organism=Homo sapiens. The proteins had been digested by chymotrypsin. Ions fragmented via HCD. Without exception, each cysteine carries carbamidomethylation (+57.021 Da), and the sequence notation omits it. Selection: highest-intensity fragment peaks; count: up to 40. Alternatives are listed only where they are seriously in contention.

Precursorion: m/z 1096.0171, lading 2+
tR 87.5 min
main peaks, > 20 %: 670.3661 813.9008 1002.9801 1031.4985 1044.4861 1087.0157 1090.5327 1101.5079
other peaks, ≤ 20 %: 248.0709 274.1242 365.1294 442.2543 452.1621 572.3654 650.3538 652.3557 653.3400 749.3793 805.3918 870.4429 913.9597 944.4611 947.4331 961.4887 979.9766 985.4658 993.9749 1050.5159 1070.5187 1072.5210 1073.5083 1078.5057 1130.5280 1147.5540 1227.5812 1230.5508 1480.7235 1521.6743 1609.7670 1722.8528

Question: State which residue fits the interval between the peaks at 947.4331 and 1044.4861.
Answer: The gap equals 97.0530 and corresponds to proline (P), which has a residue mass of 97.0528.

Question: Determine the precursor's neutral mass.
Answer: Using (m/z − 1.00728) × 2, the mass is 2190.020 Da.

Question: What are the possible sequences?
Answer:
* ERRLDYQEGPPGVEISCW - 99%

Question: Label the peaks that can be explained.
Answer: 248.0709: internal-SC, 365.1294: y2, 442.2543: b3, 452.1621: y3, 652.3557: b5-H2O, 653.3400: b5-NH3, 670.3661: b5, 749.3793: b13 2+, 805.3918: b14-NH3 2+, 813.9008: b14 2+, 870.4429: b15 2+, 913.9597: b16 2+, 944.4611: b7-NH3, 947.4331: y8, 961.4887: b7, 985.4658: b17-NH3 2+, 993.9749: b17 2+, 1031.4985: y17 2+, 1044.4861: y9, 1072.5210: b8-H2O, 1073.5083: b8-NH3, 1087.0157: prec-H2O 2+, 1090.5327: b8, 1101.5079: y10, 1130.5280: b9-NH3, 1147.5540: b9, 1227.5812: b10-NH3, 1230.5508: y11, 1480.7235: b13-NH3, 1521.6743: y13, 1609.7670: b14-NH3, 1722.8528: b15-NH3

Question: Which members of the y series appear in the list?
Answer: y2, y3, y8, y9, y10, y11, y13 and y17.